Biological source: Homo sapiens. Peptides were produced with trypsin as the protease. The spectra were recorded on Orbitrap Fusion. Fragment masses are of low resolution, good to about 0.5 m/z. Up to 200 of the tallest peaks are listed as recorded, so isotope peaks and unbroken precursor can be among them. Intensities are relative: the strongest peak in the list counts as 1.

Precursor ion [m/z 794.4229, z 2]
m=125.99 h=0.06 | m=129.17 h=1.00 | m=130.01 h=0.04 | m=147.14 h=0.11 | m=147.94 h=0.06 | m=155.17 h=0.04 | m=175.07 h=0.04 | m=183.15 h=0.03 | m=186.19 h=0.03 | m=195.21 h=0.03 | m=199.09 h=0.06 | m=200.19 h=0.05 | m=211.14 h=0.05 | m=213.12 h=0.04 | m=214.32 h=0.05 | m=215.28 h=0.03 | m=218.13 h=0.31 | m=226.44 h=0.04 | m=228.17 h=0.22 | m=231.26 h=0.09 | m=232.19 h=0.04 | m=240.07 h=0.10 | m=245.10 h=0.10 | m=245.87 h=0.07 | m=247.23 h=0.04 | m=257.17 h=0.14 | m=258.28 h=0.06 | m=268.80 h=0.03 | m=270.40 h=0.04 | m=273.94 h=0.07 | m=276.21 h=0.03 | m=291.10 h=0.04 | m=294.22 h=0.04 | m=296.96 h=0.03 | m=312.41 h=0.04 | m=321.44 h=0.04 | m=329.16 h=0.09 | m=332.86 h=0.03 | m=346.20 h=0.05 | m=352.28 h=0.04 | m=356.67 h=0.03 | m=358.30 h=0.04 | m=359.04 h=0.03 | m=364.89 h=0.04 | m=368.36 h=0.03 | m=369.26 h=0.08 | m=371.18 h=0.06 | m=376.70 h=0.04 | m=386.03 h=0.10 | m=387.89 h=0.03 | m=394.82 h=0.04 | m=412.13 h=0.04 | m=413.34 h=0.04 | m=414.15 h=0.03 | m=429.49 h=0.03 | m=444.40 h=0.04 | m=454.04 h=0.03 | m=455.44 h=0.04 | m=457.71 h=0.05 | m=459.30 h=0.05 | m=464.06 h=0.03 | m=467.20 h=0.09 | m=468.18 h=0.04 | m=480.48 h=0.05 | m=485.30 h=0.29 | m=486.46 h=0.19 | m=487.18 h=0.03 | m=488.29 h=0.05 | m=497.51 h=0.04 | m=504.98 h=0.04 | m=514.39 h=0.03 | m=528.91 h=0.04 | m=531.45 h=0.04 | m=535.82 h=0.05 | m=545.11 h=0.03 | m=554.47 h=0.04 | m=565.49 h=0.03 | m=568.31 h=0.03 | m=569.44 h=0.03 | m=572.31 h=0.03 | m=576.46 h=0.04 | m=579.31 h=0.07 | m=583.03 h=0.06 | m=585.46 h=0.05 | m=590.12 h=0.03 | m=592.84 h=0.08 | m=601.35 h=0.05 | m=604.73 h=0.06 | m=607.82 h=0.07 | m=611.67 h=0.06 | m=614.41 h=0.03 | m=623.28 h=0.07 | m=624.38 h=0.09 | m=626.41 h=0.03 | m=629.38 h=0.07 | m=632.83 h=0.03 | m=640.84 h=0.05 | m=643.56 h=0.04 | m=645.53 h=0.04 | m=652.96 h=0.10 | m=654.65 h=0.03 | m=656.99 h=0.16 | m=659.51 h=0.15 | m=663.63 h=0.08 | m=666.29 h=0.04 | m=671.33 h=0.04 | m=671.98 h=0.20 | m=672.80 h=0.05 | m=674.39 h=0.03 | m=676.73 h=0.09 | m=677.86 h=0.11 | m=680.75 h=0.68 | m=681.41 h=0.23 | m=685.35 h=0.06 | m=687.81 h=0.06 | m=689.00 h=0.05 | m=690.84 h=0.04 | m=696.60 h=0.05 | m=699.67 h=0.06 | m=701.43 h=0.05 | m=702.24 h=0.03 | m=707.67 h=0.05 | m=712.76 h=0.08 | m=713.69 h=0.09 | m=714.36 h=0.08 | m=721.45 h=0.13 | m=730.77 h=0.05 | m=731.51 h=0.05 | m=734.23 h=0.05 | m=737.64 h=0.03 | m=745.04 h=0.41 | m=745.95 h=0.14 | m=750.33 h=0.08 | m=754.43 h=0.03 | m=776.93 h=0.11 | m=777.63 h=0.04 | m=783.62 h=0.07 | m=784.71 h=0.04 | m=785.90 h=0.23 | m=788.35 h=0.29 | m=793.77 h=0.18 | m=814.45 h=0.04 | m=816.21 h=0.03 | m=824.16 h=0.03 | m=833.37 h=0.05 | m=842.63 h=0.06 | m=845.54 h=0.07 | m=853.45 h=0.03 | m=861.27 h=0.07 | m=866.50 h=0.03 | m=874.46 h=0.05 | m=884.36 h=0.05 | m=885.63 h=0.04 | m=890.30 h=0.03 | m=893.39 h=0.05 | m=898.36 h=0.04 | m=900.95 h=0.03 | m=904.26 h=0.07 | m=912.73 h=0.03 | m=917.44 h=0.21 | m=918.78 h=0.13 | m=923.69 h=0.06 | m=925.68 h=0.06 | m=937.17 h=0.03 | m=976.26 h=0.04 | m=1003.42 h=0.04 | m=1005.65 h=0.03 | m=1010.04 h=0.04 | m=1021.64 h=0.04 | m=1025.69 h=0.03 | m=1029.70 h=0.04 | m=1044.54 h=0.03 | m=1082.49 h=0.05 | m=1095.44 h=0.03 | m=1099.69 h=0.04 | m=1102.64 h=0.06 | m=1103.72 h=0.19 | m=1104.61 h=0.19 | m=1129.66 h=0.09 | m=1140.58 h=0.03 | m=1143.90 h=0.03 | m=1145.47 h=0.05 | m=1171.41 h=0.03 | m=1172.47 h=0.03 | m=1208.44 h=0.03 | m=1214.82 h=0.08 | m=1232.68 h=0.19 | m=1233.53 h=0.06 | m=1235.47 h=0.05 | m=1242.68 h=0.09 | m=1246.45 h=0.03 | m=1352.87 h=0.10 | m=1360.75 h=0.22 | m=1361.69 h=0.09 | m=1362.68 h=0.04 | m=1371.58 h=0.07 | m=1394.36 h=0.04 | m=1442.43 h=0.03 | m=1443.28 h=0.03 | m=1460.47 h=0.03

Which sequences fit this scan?
VKKEWEEAELQAK (99%)

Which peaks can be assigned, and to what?
129.17,y_1-H2O
680.75,y_11++
745.04,y_12++
218.13,y_2
485.30,b_4
788.35,y_7
228.17,b_2
1360.75,y_11
917.44,y_8
671.98,y_11-H2O++
1232.68,y_10
659.51,y_6
721.45,b_12++
147.14,y_1
467.20,b_4-H2O
1361.69,y_11 M+1
1242.68,b_10
1129.66,b_9
329.16,y_3-NH3
1233.53,y_10 M+1
346.20,y_3
211.14,b_2-NH3
459.30,y_4
671.33,b_5
468.18,b_4-H2O M+1

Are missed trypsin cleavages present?
Missed cleavage count: 2; located after K2 and K3.

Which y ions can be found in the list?
y1, y2, y3, y4, y6, y7, y8, y10, y11 and y12.

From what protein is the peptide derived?
Amyloid beta precursor like protein 2 (APLP2, Q06481), residues 408 to 420.